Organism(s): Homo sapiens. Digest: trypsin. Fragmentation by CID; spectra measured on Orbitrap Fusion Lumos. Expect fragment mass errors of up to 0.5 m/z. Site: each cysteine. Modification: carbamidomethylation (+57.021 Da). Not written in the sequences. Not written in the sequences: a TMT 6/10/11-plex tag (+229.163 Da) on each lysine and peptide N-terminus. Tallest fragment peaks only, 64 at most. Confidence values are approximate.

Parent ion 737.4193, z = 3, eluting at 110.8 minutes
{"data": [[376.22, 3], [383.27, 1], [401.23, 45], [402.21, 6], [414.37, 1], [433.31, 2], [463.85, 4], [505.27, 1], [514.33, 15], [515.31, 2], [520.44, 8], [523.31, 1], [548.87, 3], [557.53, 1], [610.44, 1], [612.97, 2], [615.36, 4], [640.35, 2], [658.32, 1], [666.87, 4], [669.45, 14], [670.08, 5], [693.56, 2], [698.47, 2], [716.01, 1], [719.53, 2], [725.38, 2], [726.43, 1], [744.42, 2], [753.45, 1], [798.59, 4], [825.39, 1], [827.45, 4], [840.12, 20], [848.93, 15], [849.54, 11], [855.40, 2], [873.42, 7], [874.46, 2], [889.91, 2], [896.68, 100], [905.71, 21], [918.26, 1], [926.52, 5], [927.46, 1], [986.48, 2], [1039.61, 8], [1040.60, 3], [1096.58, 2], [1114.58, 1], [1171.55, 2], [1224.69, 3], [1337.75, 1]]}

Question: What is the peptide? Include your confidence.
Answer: QQLVEVIGQLEETLPER, almost certain

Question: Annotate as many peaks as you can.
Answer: 401.23 y3; 402.21 y3 iso1; 514.33 y4; 515.31 y4 iso1; 612.97 b9^2+; 615.36 y5; 669.45 b10^2+; 698.47 b4; 744.42 y6; 798.59 b12^2+; 827.45 b5; 840.12 b13-H2O^2+; 848.93 b13^2+; 873.42 y7; 874.46 y7 iso1; 896.68 b14-H2O^2+; 905.71 b14^2+; 926.52 b6; 927.46 b6 iso1; 986.48 y8; 1039.61 b7; 1040.60 b7 iso1; 1114.58 y9; 1171.55 y10; 1224.69 b9; 1337.75 b10